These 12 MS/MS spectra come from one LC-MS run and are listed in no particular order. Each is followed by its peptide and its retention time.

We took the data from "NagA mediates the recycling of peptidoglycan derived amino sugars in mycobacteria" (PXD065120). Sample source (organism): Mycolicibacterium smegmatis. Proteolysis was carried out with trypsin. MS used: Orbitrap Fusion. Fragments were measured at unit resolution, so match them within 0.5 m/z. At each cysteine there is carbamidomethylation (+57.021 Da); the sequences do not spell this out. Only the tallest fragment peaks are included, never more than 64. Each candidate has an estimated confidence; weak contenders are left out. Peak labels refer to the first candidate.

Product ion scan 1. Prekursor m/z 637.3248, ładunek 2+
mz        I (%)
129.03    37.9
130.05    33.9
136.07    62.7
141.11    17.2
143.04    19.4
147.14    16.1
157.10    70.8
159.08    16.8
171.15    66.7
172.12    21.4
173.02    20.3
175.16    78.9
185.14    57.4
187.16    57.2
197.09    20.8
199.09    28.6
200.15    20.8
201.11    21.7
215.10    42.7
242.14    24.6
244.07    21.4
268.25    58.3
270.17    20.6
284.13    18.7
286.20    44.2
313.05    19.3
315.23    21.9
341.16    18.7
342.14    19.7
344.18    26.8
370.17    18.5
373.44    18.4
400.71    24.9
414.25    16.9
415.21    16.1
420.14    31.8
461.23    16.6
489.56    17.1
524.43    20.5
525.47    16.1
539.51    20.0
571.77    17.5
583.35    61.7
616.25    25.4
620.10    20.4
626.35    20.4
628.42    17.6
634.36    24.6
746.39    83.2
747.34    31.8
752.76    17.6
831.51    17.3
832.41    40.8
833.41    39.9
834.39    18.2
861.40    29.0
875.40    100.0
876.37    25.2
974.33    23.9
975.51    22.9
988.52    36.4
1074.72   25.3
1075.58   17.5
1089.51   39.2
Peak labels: y1 +R = 175.16, y4 +SAS = 420.14, y5 +Y = 583.35, y6 +Y = 746.39, y7 +E = 875.40, y8 +L = 988.52, y9 +T = 1089.51, b2 +AL = 185.14, b3 +T = 286.20, y3-H2O = 315.23, b3-H2O = 268.25, a2 or y1-H2O = 157.10, precursor-H2O^2 = 628.42, imm Y = 136.07, y6 isotope = 747.34, y7 isotope = 876.37
Hits:
1) ALTLEYYSASR (prob. 0.99)
Elution time: 54.5 minutes

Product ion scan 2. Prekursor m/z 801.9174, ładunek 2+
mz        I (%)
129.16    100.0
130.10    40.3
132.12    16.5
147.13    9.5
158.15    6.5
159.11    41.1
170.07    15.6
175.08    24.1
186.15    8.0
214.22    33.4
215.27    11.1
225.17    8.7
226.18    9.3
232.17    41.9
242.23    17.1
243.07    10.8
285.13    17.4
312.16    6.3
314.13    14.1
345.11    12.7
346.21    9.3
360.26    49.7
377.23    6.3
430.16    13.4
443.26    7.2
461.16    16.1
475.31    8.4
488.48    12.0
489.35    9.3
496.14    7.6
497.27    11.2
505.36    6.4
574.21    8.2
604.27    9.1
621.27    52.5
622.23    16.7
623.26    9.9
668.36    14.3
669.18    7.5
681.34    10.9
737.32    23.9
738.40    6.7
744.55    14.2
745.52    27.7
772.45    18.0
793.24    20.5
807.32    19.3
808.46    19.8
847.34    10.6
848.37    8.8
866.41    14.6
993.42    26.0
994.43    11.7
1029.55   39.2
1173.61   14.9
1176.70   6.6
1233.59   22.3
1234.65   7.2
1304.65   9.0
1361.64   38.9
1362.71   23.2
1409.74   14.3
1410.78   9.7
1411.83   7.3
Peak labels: y1 +R = 175.08, y3 +GK = 360.26, y4 +D = 475.31, y8 = 1029.55, y9 +F = 1176.70, y10 +G = 1233.59, y11 +A = 1304.65, y12 +G = 1361.64, y12^2 = 681.34, y13^2 +K = 745.52, b2 +LK = 242.23, y1-NH3 = 158.15, y2-H2O = 285.13, b2-NH3 = 225.17, a2 = 214.22, y5 or b6 = 574.21, y6 or b7 = 737.32, y7 or b8 = 866.41, precursor-H2O^2 = 793.24, y10 isotope = 1234.65, y12 isotope = 1362.71
Hits:
1) LKGAGFYEYVDGKR (prob. 0.99)
Elution time: 36.0 minutes

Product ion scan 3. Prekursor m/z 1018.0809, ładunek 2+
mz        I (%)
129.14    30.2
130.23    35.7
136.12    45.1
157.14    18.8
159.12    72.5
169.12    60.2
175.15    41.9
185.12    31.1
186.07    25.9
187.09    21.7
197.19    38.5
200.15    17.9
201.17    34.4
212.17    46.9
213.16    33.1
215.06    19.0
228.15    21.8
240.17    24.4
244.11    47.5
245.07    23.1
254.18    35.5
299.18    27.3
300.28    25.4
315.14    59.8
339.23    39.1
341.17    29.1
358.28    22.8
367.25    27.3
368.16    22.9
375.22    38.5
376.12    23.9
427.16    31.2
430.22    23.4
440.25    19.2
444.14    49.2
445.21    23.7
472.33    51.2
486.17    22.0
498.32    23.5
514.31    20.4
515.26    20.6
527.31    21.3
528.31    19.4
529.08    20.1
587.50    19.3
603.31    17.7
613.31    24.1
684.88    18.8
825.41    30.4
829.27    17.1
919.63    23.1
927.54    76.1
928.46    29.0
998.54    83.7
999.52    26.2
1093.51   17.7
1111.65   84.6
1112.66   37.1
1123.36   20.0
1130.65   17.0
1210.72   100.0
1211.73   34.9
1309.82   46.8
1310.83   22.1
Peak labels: y1 +R = 175.15, y4 +LLA = 472.33, y5 +D = 587.50, y9 = 927.54, y10 +A = 998.54, y11 +I = 1111.65, y12 +V = 1210.72, y13 +V = 1309.82, b3 +IGQ = 299.18, b4 +Q = 427.16, b5 +A = 498.32, b6 +D = 613.31, b8 +LV = 825.41, y1-H2O = 157.14, y2-H2O = 228.15, y3-H2O = 341.17, y9 isotope = 928.46, y10 isotope = 999.52, y11 isotope = 1112.66, y12 isotope = 1211.73, y13 isotope = 1310.83
Hits:
1) IGQQADLVVIAPATADLLAR (prob. 0.99)
Elution time: 102.0 minutes

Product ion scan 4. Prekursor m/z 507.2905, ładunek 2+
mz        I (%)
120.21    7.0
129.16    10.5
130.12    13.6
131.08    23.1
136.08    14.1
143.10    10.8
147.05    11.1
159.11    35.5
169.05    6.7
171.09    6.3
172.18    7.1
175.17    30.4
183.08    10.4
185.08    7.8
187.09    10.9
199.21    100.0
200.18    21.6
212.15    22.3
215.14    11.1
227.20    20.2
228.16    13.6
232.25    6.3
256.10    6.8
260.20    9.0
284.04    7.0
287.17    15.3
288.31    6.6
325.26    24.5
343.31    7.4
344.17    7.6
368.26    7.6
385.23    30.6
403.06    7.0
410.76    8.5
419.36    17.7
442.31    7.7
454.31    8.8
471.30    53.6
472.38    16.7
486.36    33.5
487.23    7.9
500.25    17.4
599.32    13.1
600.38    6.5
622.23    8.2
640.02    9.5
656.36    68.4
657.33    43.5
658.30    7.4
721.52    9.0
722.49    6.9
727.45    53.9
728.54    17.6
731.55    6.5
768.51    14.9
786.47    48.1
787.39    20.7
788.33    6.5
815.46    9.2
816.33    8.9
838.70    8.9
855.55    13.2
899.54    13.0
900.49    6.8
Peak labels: y1 +R = 175.17, y3 +PL = 385.23, y4 +T = 486.36, y5 +L = 599.32, y6 +G = 656.36, y7 +A = 727.45, y8 +Q = 855.55, b2 +SA = 159.11, b3 +Q = 287.17, y3-NH3 = 368.26, a2 = 131.08, y4 isotope = 487.23, y5 isotope = 600.38, y7 isotope = 728.54
Hits:
1) SAQAGLTPLR (prob. 0.99)
Elution time: 32.8 minutes

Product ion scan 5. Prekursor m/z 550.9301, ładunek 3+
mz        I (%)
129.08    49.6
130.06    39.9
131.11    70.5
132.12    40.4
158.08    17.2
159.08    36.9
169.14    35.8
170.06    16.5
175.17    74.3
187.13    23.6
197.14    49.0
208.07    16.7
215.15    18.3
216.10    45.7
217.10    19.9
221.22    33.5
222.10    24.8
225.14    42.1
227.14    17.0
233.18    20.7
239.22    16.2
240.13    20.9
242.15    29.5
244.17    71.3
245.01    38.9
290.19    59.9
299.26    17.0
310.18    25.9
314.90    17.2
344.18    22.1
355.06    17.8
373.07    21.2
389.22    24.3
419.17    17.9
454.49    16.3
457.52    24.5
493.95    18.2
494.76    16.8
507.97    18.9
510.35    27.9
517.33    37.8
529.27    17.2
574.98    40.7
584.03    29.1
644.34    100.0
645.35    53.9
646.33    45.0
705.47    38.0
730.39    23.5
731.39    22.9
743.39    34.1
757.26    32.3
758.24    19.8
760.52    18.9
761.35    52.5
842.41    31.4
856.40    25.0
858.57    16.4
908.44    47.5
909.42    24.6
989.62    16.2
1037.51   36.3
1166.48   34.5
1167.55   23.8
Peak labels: y1 +R = 175.17, y2 +D = 290.19, y3 +V = 389.22, y4 +K = 517.33, y5 +E = 646.33, y6 +D = 761.35, y7 +F = 908.44, y8 +E = 1037.51, y9 +E = 1166.48, y9^2 = 584.03, y11^2 +GW = 705.47, b2 +LQ = 242.15, b3 +G = 299.26, b6 +WEE = 743.39, y1-NH3 = 158.08, y8-H2O^2 = 510.35, y12-H2O^2 = 760.52, b2-NH3 = 225.14, imm W = 159.08, y7 isotope = 909.42, y9 isotope = 1167.55
Hits:
1) LQGWEEFDEKVDR (prob. 0.99)
Elution time: 54.8 minutes

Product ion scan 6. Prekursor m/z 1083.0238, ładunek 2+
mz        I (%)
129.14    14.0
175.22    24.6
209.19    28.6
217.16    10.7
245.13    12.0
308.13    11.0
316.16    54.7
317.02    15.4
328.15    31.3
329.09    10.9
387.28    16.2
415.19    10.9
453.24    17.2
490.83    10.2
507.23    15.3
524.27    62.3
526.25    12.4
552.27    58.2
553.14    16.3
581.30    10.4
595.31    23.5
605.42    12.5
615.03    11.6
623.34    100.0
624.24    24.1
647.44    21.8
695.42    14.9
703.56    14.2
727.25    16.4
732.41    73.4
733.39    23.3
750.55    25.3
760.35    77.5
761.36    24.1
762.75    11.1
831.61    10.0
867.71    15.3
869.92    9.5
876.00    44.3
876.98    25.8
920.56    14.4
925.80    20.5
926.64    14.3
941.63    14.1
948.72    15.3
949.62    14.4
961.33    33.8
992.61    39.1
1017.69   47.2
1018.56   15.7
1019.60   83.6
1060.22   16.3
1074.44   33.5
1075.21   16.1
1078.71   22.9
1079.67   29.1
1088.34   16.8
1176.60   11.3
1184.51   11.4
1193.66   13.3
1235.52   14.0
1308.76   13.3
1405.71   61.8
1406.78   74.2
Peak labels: y1 +R = 175.22, y7 = 647.44, y12 = 1193.66, y13 +D = 1308.76, y14 +P = 1405.71, y14^2 = 703.56, y17^2 +HAH = 876.00, y19^2 +AV = 961.33, b2 +LM = 245.13, b3 +A = 316.16, b4 +V = 415.19, b5 +H = 552.27, b6 +A = 623.34, b7 +H = 760.35, y12-NH3 = 1176.60, b6-H2O = 605.42, a2 = 217.16, a4 = 387.28, a5 = 524.27, a6 = 595.31, a7 = 732.41, precursor-H2O^2 = 1074.44, b5 isotope = 553.14, b6 isotope = 624.24, b7 isotope = 761.36
Hits:
1) LMAVHAHPDDESSKGAATTAR (prob. 0.99)
Elution time: 21.8 minutes

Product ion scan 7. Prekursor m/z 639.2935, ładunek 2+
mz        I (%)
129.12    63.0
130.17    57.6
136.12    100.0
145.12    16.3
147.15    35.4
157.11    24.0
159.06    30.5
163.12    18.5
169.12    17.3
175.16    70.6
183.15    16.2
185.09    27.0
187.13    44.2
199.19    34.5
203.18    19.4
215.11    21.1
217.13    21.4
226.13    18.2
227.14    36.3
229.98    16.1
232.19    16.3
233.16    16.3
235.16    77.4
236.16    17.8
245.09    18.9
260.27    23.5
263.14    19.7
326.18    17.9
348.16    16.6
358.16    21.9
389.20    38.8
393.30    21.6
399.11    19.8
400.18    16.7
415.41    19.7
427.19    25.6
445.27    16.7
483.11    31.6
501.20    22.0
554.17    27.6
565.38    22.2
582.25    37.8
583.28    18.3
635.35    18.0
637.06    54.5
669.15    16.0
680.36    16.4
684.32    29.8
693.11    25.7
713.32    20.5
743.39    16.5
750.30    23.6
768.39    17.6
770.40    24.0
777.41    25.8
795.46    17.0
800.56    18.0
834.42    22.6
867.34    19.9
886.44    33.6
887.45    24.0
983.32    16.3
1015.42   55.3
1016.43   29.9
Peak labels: y1 +R = 175.16, y3 +AF = 393.30, y6 +FSG = 684.32, y8 +SD = 886.44, y9 +E = 1015.42, b2 +YV = 263.14, y1-H2O = 157.11, b2-H2O = 245.09, b8-H2O = 867.34, a2 = 235.16, y8 isotope = 887.45, y9 isotope = 1016.43
Hits:
1) YVESDFSGAFR (prob. 0.99)
Elution time: 57.8 minutes

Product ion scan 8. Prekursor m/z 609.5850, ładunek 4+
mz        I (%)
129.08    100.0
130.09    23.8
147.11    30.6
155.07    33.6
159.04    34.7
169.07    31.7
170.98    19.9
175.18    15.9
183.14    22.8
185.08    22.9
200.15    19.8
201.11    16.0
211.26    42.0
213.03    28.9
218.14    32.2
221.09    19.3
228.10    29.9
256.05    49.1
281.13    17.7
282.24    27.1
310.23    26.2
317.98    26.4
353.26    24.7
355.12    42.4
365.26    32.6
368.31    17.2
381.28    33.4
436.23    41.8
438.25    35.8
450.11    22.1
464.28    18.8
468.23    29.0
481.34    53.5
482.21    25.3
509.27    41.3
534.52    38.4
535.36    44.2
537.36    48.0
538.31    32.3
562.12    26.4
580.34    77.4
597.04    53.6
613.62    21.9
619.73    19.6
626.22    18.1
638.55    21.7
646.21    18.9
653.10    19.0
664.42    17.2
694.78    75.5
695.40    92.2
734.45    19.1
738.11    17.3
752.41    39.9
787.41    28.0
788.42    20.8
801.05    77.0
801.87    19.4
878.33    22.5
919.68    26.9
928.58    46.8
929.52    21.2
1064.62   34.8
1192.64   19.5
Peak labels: y1 +K = 147.11, y2 +A = 218.14, y3 +F = 365.26, y4 +A = 436.23, y5 +V = 535.36, y6^2 +V = 317.98, y10 = 1064.62, y11 +K = 1192.64, y11^2 = 597.04, y13^2 +PV = 694.78, y14^2 +D = 752.41, y15^2 +P = 801.05, y15^3 = 534.52, y18^2 +PGT = 928.58, y18^3 = 619.73, b2 +AK = 200.15, b4 +AP = 368.31, b5 +L = 481.34, b6 +V = 580.34, b8 +PG = 734.45, y1-H2O = 129.08, y18-H2O^2 = 919.68, b5-NH3 = 464.28, b2-NH3 or y3^2 = 183.14
Hits:
1) AKAPLVPGTPDPVKDADEVVAFAK (prob. 0.99)
Elution time: 73.5 minutes

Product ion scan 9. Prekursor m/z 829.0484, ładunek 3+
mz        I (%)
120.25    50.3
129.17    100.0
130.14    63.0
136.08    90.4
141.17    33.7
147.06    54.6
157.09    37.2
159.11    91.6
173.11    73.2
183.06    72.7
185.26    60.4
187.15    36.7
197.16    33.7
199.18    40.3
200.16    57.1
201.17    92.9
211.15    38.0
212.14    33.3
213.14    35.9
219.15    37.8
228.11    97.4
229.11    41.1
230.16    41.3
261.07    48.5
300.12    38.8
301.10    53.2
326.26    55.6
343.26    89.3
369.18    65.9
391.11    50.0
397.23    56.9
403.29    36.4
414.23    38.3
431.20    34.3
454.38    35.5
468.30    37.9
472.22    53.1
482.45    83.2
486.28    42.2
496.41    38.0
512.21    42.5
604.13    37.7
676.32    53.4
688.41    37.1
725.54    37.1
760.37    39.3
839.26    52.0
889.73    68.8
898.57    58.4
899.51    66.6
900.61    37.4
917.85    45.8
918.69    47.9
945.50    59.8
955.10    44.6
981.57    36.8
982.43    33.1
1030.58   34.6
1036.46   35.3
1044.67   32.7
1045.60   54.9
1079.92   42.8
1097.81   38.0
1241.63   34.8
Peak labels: y1 +K = 147.06, y3 +DE = 391.11, y6 +DGL = 676.32, y7 +Y = 839.26, y9 +AA = 981.57, y11 +FL = 1241.63, y13^2 +HA = 725.54, y17^2 = 955.10, b2 +LN = 228.11, b4 +DA = 414.23, a2 = 200.16, b9 or y18^2 = 1036.46, imm Y = 136.08, imm W = 159.11
Hits:
1) LNDAYWSDAHAFLAAYDGLDEK (prob. 0.99)
Elution time: 102.4 minutes

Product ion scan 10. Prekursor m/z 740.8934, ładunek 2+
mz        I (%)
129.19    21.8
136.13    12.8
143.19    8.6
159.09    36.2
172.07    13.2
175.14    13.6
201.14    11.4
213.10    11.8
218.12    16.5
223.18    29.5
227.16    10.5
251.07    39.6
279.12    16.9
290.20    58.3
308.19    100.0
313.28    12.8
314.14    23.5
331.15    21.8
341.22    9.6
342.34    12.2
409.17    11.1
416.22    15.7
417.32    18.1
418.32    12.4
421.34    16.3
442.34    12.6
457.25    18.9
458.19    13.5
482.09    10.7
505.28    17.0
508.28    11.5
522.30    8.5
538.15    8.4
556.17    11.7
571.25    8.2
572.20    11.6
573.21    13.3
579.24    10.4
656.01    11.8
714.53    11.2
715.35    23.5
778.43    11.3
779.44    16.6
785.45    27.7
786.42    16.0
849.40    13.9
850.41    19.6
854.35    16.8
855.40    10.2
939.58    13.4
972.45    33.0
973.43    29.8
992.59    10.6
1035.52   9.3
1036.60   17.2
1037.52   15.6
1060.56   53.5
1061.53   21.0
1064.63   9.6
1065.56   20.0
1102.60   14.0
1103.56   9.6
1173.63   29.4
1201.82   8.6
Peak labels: y2 +AK = 218.12, y3 +L = 331.15, y10 = 1060.56, y11 +I = 1173.63, y12^2 +H = 656.01, b3 +GIH = 308.19, b4 +I = 421.34, b5 +S = 508.28, b6 +A = 579.24, b9 +YSY = 992.59, y2-NH3 = 201.14, y3-H2O = 313.28, b3-H2O = 290.20, a2 = 143.19, a10 = 1035.52, imm Y = 136.13, y10 isotope = 1061.53
Hits:
1) GIHISAYSYASLAK (prob. 0.99)
Elution time: 51.7 minutes

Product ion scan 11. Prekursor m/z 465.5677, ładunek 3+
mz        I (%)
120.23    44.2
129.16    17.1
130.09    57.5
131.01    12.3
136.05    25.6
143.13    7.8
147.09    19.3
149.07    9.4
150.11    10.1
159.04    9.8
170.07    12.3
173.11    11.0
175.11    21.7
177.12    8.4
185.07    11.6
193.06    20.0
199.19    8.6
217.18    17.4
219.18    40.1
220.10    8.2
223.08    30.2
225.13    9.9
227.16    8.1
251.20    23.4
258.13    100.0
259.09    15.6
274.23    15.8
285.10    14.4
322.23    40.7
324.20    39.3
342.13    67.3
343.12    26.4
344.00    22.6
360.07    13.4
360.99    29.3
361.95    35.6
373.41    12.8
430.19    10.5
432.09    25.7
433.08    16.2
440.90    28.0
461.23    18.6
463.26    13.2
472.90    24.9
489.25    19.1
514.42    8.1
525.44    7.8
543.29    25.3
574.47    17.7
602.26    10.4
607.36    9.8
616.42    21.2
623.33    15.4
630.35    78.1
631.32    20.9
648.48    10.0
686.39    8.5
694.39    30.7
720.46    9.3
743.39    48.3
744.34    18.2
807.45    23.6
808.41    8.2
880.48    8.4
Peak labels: y1 +R = 175.11, y2 +M(ox) = 322.23, y5 +GLD = 607.36, y6 +S = 694.39, y7 +L = 807.45, y8^2 +H = 472.90, y11^2 +FGF = 648.48, a2 = 219.18, imm F = 120.23, y7 isotope = 808.41
Hits:
1) VFGFHLSGLDM(ox)R (prob. 0.99)
Elution time: 67.9 minutes

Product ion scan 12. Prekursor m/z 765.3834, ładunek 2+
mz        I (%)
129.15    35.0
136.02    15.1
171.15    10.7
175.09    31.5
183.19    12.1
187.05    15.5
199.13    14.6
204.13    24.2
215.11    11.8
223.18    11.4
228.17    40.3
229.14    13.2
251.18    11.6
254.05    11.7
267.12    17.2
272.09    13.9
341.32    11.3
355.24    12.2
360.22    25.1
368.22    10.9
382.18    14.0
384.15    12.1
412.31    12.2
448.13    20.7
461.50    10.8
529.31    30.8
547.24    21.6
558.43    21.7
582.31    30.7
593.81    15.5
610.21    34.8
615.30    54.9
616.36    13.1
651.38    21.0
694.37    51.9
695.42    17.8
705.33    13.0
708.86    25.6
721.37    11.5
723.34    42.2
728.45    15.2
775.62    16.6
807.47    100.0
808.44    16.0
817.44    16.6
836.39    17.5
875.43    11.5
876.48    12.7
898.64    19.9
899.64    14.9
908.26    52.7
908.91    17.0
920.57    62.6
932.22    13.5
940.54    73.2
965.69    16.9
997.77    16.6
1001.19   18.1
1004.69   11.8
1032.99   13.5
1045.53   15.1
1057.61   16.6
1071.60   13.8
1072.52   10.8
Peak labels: y1 +R = 175.09, y4 +ASD = 448.13, y5 +V = 547.24, y6 +F = 694.37, y7 +L = 807.47, y8 +L = 920.57, y9 +H = 1057.61, y9^2 = 529.31, y10^2 +E = 593.81, y11^2 +D = 651.38, y12^2 +D = 708.86, b2 +ID = 229.14, b5 +DEH = 610.21, b6 +L = 723.34, b7 +L = 836.39, y2-H2O = 272.09, b6-H2O = 705.33, y6 isotope = 695.42, y7 isotope = 808.44
Hits:
1) IDDEHLLFVASDR (prob. 0.99)
Elution time: 64.6 minutes